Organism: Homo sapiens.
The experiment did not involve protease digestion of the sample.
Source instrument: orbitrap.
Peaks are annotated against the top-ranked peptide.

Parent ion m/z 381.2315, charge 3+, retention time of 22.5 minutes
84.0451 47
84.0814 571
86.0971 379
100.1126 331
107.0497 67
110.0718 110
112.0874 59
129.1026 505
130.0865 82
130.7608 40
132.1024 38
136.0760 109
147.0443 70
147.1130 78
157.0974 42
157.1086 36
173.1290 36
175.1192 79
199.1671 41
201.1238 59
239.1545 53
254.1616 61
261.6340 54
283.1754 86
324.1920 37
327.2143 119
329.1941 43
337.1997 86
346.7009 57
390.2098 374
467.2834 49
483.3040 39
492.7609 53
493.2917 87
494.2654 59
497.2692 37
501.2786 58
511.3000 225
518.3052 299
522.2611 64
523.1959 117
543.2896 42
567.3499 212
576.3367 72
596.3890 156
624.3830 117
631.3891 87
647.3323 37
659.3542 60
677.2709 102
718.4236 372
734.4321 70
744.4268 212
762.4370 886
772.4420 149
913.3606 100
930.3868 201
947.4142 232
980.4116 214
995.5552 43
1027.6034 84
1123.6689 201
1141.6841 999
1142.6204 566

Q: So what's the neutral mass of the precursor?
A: 1140.673 Da, found by subtracting 1.00728 from the m/z and multiplying the difference by 3.

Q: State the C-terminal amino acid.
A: That is arginine (R).

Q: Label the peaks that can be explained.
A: {"y1 +R": 175.1192, "y3 +SQ": 390.2098, "y4 +K": 518.3052, "y5 +L": 631.3891, "y6 +S": 718.4236, "y9^2+ +VAP": 493.2917, "b3 +RVA": 327.2143, "b5 +PS": 511.3000, "b6 +L": 624.3830, "y1-H2O": 157.1086, "y4-NH3": 501.2786, "a5": 483.3040, "a6": 596.3890, "precursor": 1141.6841, "imm Q-NH3": 84.0451, "imm K-NH3": 84.0814, "imm L/I": 86.0971, "imm R-NH3": 112.0874}

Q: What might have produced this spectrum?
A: RVAPSLKSQR - secure

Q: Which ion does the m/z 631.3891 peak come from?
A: At m/z 631.3891 the ion is y5, which denotes the last 5 residues (LKSQR), charge 1+.